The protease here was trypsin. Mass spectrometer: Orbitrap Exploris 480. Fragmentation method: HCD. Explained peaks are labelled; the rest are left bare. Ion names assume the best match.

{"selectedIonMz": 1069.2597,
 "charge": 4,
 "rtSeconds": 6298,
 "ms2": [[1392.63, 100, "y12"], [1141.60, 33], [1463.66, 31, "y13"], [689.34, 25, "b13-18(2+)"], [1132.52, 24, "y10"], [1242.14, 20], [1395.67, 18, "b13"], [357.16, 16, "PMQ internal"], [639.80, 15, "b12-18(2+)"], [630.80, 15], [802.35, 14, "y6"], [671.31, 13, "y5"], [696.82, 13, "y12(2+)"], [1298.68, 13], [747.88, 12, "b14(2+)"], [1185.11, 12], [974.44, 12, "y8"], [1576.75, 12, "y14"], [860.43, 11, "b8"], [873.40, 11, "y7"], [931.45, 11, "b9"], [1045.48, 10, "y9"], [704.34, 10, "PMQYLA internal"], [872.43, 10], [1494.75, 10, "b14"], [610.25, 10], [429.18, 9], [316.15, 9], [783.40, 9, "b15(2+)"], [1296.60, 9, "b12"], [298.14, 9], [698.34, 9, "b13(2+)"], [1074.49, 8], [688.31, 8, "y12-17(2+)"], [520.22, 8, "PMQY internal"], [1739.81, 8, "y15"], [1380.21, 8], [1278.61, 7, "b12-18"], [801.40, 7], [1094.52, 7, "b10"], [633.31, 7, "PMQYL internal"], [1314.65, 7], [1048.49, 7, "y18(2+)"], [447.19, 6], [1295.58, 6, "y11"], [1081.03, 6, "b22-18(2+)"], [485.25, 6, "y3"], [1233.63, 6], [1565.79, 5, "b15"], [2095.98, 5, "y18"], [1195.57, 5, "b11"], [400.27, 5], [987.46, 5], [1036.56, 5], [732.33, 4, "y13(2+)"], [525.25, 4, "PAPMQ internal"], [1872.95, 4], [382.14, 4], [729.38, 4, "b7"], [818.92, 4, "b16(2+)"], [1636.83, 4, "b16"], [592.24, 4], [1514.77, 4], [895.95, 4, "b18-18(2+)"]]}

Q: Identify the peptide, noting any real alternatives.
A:
1. KLEETGAMAYTTVVAATASDPAPMQYLAPYSATAMGEYFR - 0.99

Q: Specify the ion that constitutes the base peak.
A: The peak at m/z 1392.63 is assigned to y12, which represents the last 12 residues (PYSATAMGEYFR), charge 1+.

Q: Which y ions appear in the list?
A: y3, y5, y6, y7, y8, y9, y10, y11, y12, y13, y14, y15 and y18.

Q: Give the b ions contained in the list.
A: b7, b8, b9, b10, b11, b12, b13, b14, b15 and b16.